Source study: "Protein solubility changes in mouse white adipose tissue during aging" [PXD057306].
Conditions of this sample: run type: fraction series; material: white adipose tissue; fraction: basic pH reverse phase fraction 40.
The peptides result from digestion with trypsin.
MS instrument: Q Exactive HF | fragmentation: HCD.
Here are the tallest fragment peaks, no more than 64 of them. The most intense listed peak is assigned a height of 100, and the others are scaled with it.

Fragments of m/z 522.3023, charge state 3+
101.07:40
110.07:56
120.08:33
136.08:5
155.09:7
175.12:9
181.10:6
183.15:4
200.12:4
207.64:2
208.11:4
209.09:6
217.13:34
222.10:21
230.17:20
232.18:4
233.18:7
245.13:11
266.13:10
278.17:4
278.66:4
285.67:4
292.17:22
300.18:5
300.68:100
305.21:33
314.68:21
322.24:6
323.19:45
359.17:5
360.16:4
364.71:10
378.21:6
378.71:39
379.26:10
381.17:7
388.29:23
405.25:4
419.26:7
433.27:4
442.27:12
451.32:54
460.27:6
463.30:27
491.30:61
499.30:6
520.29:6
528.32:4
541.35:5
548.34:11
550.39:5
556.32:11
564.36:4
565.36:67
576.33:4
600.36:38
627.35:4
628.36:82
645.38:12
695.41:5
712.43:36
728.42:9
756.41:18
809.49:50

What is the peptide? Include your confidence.
(tmtpro)-WHQPFNK(tmtpro)
Confidence: confident, 99%

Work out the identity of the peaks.
- imm Q, 101.07
- imm H, 110.07
- imm F, 120.08
- int(PF-CO), 217.13
- int(PF), 245.13
- int(HQ), 266.13
- tag ion, 305.21
- b2(2+), 314.68
- int(PFN), 359.17
- b3(2+), 378.71
- y4(2+), 405.25
- y1, 451.32
- a1, 463.30
- b1, 491.30
- y2-NH3, 548.34
- y2, 565.36
- a2, 600.36
- b2, 628.36
- y3-NH3, 695.41
- y3, 712.43
- a3, 728.42
- b3, 756.41
- y4, 809.49

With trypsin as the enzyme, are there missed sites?
No site was missed.

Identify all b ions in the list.
b1, b2 and b3.

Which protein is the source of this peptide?
Leukocyte elastase inhibitor (Serpinb9, O08797), residues 171 to 177.

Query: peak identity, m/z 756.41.
The peak at m/z 756.41 is b3: the first 3 residues (WHQ), charge 1+.